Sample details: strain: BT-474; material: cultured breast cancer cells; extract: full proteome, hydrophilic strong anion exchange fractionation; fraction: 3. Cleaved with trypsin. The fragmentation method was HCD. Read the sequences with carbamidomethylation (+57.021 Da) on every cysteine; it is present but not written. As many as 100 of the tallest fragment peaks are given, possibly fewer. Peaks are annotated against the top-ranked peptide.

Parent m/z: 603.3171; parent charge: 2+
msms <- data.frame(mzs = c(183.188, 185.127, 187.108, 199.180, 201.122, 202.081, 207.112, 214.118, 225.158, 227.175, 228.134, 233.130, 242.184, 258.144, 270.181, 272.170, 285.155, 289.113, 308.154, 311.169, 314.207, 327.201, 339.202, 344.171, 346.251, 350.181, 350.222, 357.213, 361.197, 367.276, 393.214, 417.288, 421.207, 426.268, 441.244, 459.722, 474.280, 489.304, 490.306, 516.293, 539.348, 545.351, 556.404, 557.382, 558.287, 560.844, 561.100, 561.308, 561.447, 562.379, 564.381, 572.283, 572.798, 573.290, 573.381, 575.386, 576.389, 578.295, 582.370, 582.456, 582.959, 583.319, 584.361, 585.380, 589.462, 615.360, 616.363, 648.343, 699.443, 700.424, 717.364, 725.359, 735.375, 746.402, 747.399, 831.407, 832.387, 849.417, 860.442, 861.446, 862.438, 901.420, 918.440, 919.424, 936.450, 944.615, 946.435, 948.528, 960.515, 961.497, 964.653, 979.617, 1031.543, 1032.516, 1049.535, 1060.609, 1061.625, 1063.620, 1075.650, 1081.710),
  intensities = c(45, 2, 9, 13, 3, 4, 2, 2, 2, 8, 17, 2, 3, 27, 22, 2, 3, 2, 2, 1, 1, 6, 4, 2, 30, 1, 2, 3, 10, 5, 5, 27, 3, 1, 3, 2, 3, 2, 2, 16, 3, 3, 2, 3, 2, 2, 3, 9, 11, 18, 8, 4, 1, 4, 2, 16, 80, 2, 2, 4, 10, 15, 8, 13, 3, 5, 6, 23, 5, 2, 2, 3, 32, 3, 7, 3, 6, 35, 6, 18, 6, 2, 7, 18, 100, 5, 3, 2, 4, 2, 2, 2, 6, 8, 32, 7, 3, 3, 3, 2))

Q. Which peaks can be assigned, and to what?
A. y2 +WR (361.20); y3 +L (474.28); y4 +S (561.31); y5 +S (648.34); y6 +S (735.38); y7 +N (849.42); y8 +S (936.45); y9 +L (1049.54); b2 +[Carbamyl]-LL (270.18); b3 +S (357.21); b5 +NS (558.29); y2-NH3 (344.17); y6-H2O (717.36); y7-H2O (831.41); y7-NH3 (832.39); y8-H2O (918.44); y8-NH3 (919.42); y8-H2O^2 (459.72); y9-NH3 (1032.52); b3-H2O (339.20); a2 (242.18); int(SNS) (289.11)

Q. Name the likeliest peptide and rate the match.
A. [Carbamyl]-LLSNSSSLWR - 0.99

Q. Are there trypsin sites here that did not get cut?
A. Missed sites: 0.